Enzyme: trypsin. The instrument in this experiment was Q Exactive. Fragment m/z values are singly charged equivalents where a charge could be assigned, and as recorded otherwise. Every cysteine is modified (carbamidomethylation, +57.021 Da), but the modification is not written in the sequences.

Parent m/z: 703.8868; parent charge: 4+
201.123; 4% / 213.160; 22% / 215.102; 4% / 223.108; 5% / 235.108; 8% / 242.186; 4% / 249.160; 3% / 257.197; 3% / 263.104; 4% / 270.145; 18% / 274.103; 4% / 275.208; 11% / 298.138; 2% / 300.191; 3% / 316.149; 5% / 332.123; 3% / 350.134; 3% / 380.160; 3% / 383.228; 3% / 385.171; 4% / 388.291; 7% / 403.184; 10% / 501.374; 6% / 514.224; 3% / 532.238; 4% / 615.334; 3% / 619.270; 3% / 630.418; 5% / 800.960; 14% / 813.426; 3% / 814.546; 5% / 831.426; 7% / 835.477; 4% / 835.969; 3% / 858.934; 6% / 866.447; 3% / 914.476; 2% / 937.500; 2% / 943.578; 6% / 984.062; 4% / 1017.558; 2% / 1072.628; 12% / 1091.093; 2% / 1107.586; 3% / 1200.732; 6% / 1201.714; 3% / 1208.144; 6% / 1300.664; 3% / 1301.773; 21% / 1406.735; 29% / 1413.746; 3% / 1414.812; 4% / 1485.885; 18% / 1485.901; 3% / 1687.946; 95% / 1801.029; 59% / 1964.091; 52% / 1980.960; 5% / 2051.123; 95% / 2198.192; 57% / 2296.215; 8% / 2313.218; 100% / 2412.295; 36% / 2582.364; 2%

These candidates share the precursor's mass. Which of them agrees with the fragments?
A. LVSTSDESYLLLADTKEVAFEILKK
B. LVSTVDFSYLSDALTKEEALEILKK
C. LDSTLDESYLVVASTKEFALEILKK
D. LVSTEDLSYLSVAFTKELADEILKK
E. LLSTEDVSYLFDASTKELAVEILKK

B
Compare the matched b and y ions: 8 for A, 20 for B, 6 for C, 8 for D and 4 for E.

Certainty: almost certain, 99%
Fragment assignments:
- y2, 275.21
- y3, 388.29
- y4, 501.37
- y5, 630.42
- y7, 814.55
- y8, 943.58
- y9, 1072.63
- y11, 1301.77
- y13, 1485.89
- y14^2, 800.96
- y15, 1687.95
- y16, 1801.03
- y17, 1964.09
- y18, 2051.12
- y19, 2198.19
- y20, 2313.22
- y21, 2412.30
- b2, 213.16
- b3, 300.19
- b6, 615.33
- y2-H2O, 257.20
- y15-H2O^2, 835.48
- y15-NH3^2, 835.97
- y18-NH3^2, 1017.56
- y19-NH3^2, 1091.09
- y23-H2O, 2582.36
- b4-H2O, 383.23
- b8-H2O, 831.43
- TV internal, 201.12
- VD internal, 215.10
- FS internal, 235.11
- LK internal, 242.19
- DF internal, 263.10
- SDA internal, 274.10
- TVD-H2O internal, 298.14
- TVD internal, 316.15
- DFS-H2O internal, 332.12
- DFS internal, 350.13
- STVD internal, 403.18